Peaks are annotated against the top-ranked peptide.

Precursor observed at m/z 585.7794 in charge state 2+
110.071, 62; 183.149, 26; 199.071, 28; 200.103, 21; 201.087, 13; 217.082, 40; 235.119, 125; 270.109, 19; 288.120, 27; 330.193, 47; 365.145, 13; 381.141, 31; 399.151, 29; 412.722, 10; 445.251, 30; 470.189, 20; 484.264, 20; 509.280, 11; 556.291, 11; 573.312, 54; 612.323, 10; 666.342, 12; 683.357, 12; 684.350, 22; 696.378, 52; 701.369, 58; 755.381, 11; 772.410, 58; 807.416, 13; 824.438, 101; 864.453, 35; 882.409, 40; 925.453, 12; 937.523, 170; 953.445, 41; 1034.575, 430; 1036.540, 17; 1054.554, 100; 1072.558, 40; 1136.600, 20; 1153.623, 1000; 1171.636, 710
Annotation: 445.251 is y4, 573.312 is y5, 701.369 is y6, 772.410 is y7, 270.109 is b3, 399.151 is b4, 470.189 is b5, 882.409 is b8, 953.445 is b9, 200.103 is y2-H2O, 201.087 is y2-NH3, 556.291 is y5-NH3, 684.350 is y6-NH3, 755.381 is y7-NH3, 381.141 is b4-H2O, 925.453 is a9
Proposed peptide: (pyro)-QASEAQQRAQA - 90%
Modifications: cyclisation to pyroglutamate on the N-terminus
Elemental formula: C46H75N17O19
Intensity explained: 13%
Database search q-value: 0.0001
Protein: Laminin subunit beta-2 (LAMB2, P55268)
Measured neutral mass: 1169.544 Da

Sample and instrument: The material is from Homo sapiens. Recorded for this sample: material: primary tumor tissue (colon); clinical group: colorectal adenocarcinoma; extract: HLA class I peptides (W6/32 immunoprecipitation). Prep note: protease digestion skipped. Instrument: Orbitrap Ascend.